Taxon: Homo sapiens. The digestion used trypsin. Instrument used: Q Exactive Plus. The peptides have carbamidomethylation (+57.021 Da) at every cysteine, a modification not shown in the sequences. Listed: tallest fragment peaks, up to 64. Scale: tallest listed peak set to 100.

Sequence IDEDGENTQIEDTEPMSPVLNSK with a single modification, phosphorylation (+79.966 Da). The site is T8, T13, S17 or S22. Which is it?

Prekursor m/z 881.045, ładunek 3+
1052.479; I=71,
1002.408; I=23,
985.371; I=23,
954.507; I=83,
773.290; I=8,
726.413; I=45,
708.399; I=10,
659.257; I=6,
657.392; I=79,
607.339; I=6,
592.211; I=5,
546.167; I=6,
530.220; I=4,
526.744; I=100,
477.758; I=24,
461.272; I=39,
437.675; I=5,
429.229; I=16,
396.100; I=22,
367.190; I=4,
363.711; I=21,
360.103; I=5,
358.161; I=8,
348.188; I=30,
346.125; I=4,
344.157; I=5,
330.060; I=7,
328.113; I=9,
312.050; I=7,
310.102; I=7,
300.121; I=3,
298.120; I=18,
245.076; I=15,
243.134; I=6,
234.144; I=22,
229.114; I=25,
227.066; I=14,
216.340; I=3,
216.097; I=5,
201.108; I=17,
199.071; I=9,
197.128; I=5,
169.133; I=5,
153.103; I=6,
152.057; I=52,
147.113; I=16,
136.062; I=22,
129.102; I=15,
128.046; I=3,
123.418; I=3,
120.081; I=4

The modification is on S17: IDEDGENTQIEDTEPMS[Phospho]PVLNSK. Ion(s) y9^2+ at 526.744 and y9 at 1052.479: match for S17, no match for T13. The ion evidence from y3 at 348.188, y4 at 461.272 and y6 at 657.392 matches a modified S17 and not a modification on S22. y9^2+ at 526.744, b9 at 1002.408 and y9 at 1052.479 will fit S17 but will not fit T8.

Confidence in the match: 0.99
Peaks accounted for:
129.102 y1-H2O
147.113 y1
169.133 internal PV-CO
197.128 internal PV
216.097 internal NT
227.066 internal DE-H2O
229.114 b2
234.144 y2
243.134 internal IE
245.076 internal DE
328.113 internal EDT-H2O
344.157 internal NTQ
346.125 internal EDT
348.188 y3
358.161 b3
360.103 internal DED
363.711 y7-H3PO4^2+
396.100 internal PMS[Phospho]
429.229 y8-H3PO4^2+
461.272 y4
477.758 y9-H3PO4^2+
526.744 y9^2+
657.392 y6
659.257 b6
726.413 y7-H3PO4
773.290 b7
954.507 y9-H3PO4
985.371 b9-NH3
1002.408 b9
1052.479 y9